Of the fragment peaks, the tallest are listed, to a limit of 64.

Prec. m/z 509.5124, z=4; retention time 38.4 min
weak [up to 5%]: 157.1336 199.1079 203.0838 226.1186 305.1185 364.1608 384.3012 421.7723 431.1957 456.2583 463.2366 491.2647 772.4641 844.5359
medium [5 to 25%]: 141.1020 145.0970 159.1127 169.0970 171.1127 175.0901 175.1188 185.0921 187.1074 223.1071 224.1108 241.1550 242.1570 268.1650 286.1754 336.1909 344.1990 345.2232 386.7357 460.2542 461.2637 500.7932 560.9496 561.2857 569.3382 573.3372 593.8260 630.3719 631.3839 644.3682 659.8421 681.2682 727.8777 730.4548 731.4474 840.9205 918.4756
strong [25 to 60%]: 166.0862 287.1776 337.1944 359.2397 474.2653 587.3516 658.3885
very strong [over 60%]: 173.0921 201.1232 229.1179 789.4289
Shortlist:
- VSPAPEHMADIDKALDVAR (high)
Molecular formula: C87H143N25O29S | Monoisotopic mass: 2034.0204 Da | Error: +0.0 ppm | Matched intensity: 18% | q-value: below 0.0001 | Protein: UDP-2,3-diacylglucosamine pyrophosphatase LpxI (lpxI, Q9A716) | Position in protein: 142-160 | Organism: Caulobacter vibrioides | Observed mass: 2034.020 Da | Order not shown by the fragments: V1-S2, P3-A4, P5-E6, H7-M8, A9-D10, I11-D12, V17-A18
Fragment ions:
ion	m/z
y6	644.37
y1	175.12
y5	573.34
a2	159.11
b2	187.11
y4	460.25
y3	345.22
b2-H2O	169.10
y13²⁺	727.88
y11²⁺	593.83
y15³⁺	560.95
y15²⁺	840.92
y7²⁺	386.74
y9²⁺	500.79
y7	772.46

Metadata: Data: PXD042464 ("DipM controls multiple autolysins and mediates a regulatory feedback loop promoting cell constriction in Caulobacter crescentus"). Organism(s): Caulobacter vibrioides. Experimental condition: strain: NA1000 derivative; material: cells; extract: anti-FLAG co-immunoprecipitation after formaldehyde crosslinking. The protease used was trypsin. Instrument and fragmentation method: Q Exactive Plus, HCD.